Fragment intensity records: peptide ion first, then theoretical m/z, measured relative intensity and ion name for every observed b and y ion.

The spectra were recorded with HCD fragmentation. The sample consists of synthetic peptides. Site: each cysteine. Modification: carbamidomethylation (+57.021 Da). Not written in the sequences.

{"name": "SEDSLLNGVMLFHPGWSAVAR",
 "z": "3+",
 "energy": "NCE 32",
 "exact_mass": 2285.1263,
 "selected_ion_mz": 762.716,
 "ms2": [[175.12, 9, "y1"], [217.08, 25, "b2"], [246.16, 3, "y2"], [332.11, 18, "b3"], [345.22, 1, "y3"], [416.26, 2, "y4"], [419.14, 12, "b4"], [422.23, 3, "y8²⁺"], [490.76, 7, "y9²⁺"], [503.29, 5, "y5"], [532.22, 7, "b5"], [564.29, 3, "y10²⁺"], [620.83, 5, "y11²⁺"], [645.31, 4, "b6"], [686.35, 16, "y12²⁺"], [689.37, 4, "y6"], [735.89, 3, "y13²⁺"], [746.39, 7, "y7"], [764.40, 17, "y14²⁺"], [799.39, 4, "b15²⁺"], [821.42, 27, "y15²⁺"], [843.45, 100, "y8"], [877.96, 31, "y16²⁺"], [934.50, 3, "y17²⁺"], [978.02, 4, "y18²⁺"], [980.51, 34, "y9"], [1035.53, 3, "y19²⁺"], [1127.57, 22, "y10"], [1240.66, 10, "y11"], [1371.70, 13, "y12"], [1527.79, 2, "y14"], [1641.83, 1, "y15"]]}

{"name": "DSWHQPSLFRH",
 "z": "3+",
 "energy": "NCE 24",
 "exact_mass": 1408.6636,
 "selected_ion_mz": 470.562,
 "ms2": [[156.08, 33, "y1"], [203.07, 30, "b2"], [230.13, 9, "y3²⁺"], [286.67, 10, "y4²⁺"], [312.18, 9, "y2"], [327.64, 7, "b5²⁺"], [376.16, 6, "b6²⁺"], [378.71, 35, "y6²⁺"], [419.68, 27, "b7²⁺"], [442.74, 8, "y7²⁺"], [459.25, 100, "y3"], [476.22, 3, "b8²⁺"], [511.27, 68, "y8²⁺"], [526.20, 10, "b4"], [572.33, 80, "y4"], [604.31, 82, "y9²⁺"], [627.80, 21, "b10²⁺"], [647.83, 15, "y10²⁺"], [654.26, 37, "b5"], [659.36, 23, "y5"], [756.42, 33, "y6"], [838.35, 14, "b7"], [884.47, 11, "y7"], [951.43, 2, "b8"]]}

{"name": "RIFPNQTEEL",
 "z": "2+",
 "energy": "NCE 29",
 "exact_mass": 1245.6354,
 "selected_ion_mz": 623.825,
 "ms2": [[132.10, 22, "y1"], [261.14, 12, "y2"], [270.19, 12, "b2"], [314.68, 5, "b5²⁺"], [378.71, 12, "b6²⁺"], [390.19, 3, "y3"], [417.26, 100, "b3"], [429.24, 11, "b7²⁺"], [491.23, 3, "y4"], [493.76, 3, "b8²⁺"], [514.31, 3, "b4"], [558.28, 5, "b9²⁺"], [619.29, 1, "y5"], [628.36, 25, "b5"], [733.34, 1, "y6"], [756.42, 51, "b6"], [830.39, 17, "y7"], [857.46, 34, "b7"], [977.46, 4, "y8"], [986.51, 85, "b8"], [1115.55, 38, "b9"]]}

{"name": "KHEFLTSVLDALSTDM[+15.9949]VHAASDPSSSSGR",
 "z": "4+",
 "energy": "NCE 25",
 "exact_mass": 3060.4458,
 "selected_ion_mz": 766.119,
 "ms2": [[175.12, 2, "y1"], [339.16, 4, "y7²⁺"], [395.20, 2, "b3"], [422.22, 3, "b7²⁺"], [471.76, 19, "b8²⁺"], [528.30, 15, "b9²⁺"], [542.27, 3, "b4"], [585.81, 42, "b10²⁺"], [607.61, 4, "y18³⁺"], [621.33, 59, "b11²⁺"], [655.36, 9, "b5"], [677.32, 24, "y7"], [677.87, 30, "b12²⁺"], [702.81, 5, "y14²⁺"], [704.69, 3, "b19³⁺"], [707.32, 2, "y21³⁺"], [721.39, 10, "b13²⁺"], [756.40, 4, "b6"], [757.38, 9, "b21³⁺"], [760.33, 13, "y15²⁺"], [810.85, 34, "y16²⁺"], [843.44, 6, "b7"], [854.37, 100, "y17²⁺"], [910.91, 39, "y18²⁺"], [942.50, 19, "b8"], [946.43, 23, "y19²⁺"], [950.42, 4, "y10"], [1003.94, 35, "y20²⁺"], [1021.45, 6, "y11"], [1055.59, 5, "b9"], [1060.48, 11, "y21²⁺"], [1170.62, 4, "b10"], [1241.65, 8, "b11"]]}

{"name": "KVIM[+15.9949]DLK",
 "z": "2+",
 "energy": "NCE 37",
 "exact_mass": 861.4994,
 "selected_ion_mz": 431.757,
 "ms2": [[147.11, 100, "y1"], [228.17, 10, "b2"], [260.20, 99, "y2"], [341.25, 9, "b3"], [375.22, 29, "y3"], [522.26, 19, "y4"], [603.32, 14, "b5"], [635.34, 31, "y5"], [734.41, 18, "y6"]]}

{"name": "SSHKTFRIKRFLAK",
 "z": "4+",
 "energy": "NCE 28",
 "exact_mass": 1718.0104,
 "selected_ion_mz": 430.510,
 "ms2": [[147.11, 34, "y1"], [175.07, 12, "b2"], [218.15, 2, "y2"], [312.13, 6, "b3"], [414.58, 3, "b10³⁺"], [427.27, 15, "y10³⁺"], [463.60, 2, "b11³⁺"], [469.97, 37, "y11³⁺"], [515.66, 100, "y12³⁺"], [524.98, 39, "b13³⁺"], [544.67, 15, "y13³⁺"], [640.40, 13, "y10²⁺"], [704.45, 8, "y11²⁺"]]}

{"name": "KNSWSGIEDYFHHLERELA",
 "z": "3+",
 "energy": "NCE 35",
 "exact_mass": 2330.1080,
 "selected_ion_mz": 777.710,
 "ms2": [[203.14, 4, "y2"], [243.15, 20, "b2"], [330.18, 10, "b3"], [434.24, 32, "y7²⁺"], [488.28, 26, "y4"], [502.77, 30, "y8²⁺"], [516.26, 4, "b4"], [576.30, 7, "y9²⁺"], [603.29, 2, "b5"], [617.33, 31, "y5"], [657.83, 15, "y10²⁺"], [660.31, 5, "b6"], [715.35, 7, "y11²⁺"], [730.41, 63, "y6"], [773.39, 5, "b7"], [779.87, 11, "y12²⁺"], [801.36, 2, "b13²⁺"], [836.41, 5, "y13²⁺"], [864.92, 18, "y14²⁺"], [867.47, 100, "y7"], [902.44, 3, "b8"], [908.44, 32, "y15²⁺"], [922.42, 2, "b15²⁺"], [1001.48, 10, "y16²⁺"], [1004.53, 43, "y8"], [1017.46, 11, "b9"], [1044.99, 10, "y17²⁺"], [1102.01, 10, "y18²⁺"], [1151.60, 15, "y9"], [1180.53, 4, "b10"], [1314.66, 9, "y10"], [1327.60, 4, "b11"], [1429.69, 4, "y11"], [1558.73, 2, "y12"]]}

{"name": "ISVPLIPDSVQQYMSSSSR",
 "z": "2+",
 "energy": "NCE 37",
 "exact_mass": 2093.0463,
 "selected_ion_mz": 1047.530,
 "ms2": [[175.12, 9, "y1"], [201.12, 7, "b2"], [262.15, 4, "y2"], [349.18, 3, "y3"], [397.24, 4, "b4"], [436.22, 4, "y4"], [523.25, 9, "y5"], [654.29, 8, "y6"], [817.35, 12, "y7"], [945.41, 8, "y8"], [1073.47, 14, "y9"], [1172.54, 5, "y10"], [1259.57, 36, "y11"], [1471.65, 100, "y13"], [1584.73, 7, "y14"]]}

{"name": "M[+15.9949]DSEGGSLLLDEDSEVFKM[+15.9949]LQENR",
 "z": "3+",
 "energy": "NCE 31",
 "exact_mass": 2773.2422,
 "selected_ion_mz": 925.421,
 "ms2": [[175.12, 13, "y1"], [263.07, 100, "b2"], [289.16, 19, "y2"], [350.10, 24, "b3"], [418.20, 10, "y3"], [479.14, 9, "b4"], [541.28, 3, "y8²⁺"], [546.26, 17, "y4"], [590.81, 3, "y9²⁺"], [659.35, 20, "y5"], [680.22, 4, "b7"], [698.85, 9, "y11²⁺"], [756.36, 5, "y12²⁺"], [806.38, 25, "y6"], [820.88, 11, "y13²⁺"], [878.40, 20, "y14²⁺"], [934.48, 15, "y7"], [934.94, 26, "y15²⁺"], [991.48, 22, "y16²⁺"], [1048.02, 8, "y17²⁺"], [1081.55, 21, "y8"], [1091.54, 7, "y18²⁺"], [1120.05, 6, "y19²⁺"], [1148.56, 26, "y20²⁺"], [1180.61, 8, "y9"], [1213.08, 6, "y21²⁺"], [1256.60, 8, "y22²⁺"], [1309.66, 3, "y10"], [1396.69, 7, "y11"], [1511.72, 5, "y12"], [1640.76, 3, "y13"], [1755.79, 6, "y14"], [1868.87, 3, "y15"]]}

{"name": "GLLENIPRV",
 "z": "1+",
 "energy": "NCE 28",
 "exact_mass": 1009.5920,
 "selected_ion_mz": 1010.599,
 "ms2": [[371.24, 51, "y3"], [413.24, 10, "b4"], [484.32, 11, "y4"], [527.28, 33, "b5"], [598.37, 100, "y5"], [640.37, 51, "b6"], [893.52, 29, "b8"]]}